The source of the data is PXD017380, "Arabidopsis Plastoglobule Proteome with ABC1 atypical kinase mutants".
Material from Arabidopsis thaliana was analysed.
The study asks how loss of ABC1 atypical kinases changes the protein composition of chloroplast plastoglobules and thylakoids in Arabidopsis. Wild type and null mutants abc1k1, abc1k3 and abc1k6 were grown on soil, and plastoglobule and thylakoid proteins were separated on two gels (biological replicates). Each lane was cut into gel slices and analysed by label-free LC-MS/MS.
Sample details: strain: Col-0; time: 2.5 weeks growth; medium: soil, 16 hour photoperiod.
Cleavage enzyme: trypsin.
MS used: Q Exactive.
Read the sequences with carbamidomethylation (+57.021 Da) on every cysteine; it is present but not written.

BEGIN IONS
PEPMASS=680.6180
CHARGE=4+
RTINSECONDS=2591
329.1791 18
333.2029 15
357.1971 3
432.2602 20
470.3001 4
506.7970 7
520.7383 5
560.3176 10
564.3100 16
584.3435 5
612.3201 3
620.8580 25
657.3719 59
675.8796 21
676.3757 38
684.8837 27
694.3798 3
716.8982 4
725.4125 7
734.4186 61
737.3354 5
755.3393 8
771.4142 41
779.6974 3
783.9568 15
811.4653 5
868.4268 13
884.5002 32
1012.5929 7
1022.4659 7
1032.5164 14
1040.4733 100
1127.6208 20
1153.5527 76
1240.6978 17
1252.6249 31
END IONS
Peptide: DGSGYKFLGDIVVQLDKLNPQVASR
Estimated confidence: near certain
Competing matches: none in contention
Modified residues: none; Molecular formula: C121H195N33O38; Precursor error: +3.2 ppm; Measured neutral mass: 2718.443 Da; Order not fixed by the main ion series: D1-F7, G9-D10, V22-R25
Fragment assignments:
m/z 1040.4733: b10
m/z 1153.5527: b11
m/z 734.4186: y13(2+)
m/z 657.3719: y6
m/z 771.4142: y7
m/z 676.3757: y12-NH3(2+)
m/z 884.5002: y8
m/z 1252.6249: b12
m/z 684.8837: y12(2+)
m/z 620.8580: y11(2+)
m/z 675.8796: y12-H2O(2+)
m/z 432.2602: y4
m/z 1127.6208: y10
m/z 1240.6978: y11
m/z 564.3100: y10(2+)
m/z 783.9568: y14(2+)
m/z 868.4268: b8
m/z 560.3176: y5
m/z 755.3393: b7
m/z 506.7970: y9(2+)
m/z 1012.5929: y9
m/z 725.4125: y13-H2O(2+)
m/z 1022.4659: b10-H2O
m/z 520.7383: b10(2+)
m/z 737.3354: b7-H2O
m/z 470.3001: int(LDKL)